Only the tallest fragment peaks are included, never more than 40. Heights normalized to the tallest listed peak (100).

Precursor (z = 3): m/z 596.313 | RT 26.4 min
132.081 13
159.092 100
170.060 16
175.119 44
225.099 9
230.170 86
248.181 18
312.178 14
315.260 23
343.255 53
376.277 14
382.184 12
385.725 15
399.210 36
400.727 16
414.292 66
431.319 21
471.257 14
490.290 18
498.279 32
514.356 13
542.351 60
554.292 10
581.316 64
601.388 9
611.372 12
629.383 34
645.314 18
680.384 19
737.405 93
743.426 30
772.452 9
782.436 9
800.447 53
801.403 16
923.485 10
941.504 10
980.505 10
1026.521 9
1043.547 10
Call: [TMT6plex]-LAQSNGWGVM[Oxidation]VSHR (firm, 99%)
Chemical formula: C74[13C]4H124N23[15N]O22S; Calculated monoisotopic mass: 1785.9147 Da; Backbone bonds with an ion: 13 of 13; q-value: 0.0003; Measured neutral mass: 1785.917 Da
Peak labels:
159.092 → immonium W
175.119 → y1
225.099 → internal SH
230.170 → intact tag
312.178 → y2
315.260 → a1
343.255 → b1
382.184 → y3-NH3
399.210 → y3
414.292 → b2
498.279 → y4
514.356 → a3
542.351 → b3
581.316 → y5-CH4SO
601.388 → a4
611.372 → b4-H2O
629.383 → b4
645.314 → y5
680.384 → y6-CH4SO
737.405 → y7-CH4SO
743.426 → b5
772.452 → a6
782.436 → b6-H2O
800.447 → b6
801.403 → y7
923.485 → y8-CH4SO
980.505 → y9-CH4SO
1026.521 → b8-NH3
1043.547 → b8

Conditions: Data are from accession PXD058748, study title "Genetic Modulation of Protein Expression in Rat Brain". Sample source (organism): Rattus norvegicus. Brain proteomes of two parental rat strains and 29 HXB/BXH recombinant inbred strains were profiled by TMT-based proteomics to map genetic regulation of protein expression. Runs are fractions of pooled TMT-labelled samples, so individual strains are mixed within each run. Sample conditions: material: whole brain. Cleavage enzyme: trypsin. MS instrument: Orbitrap Fusion | fragmentation: HCD.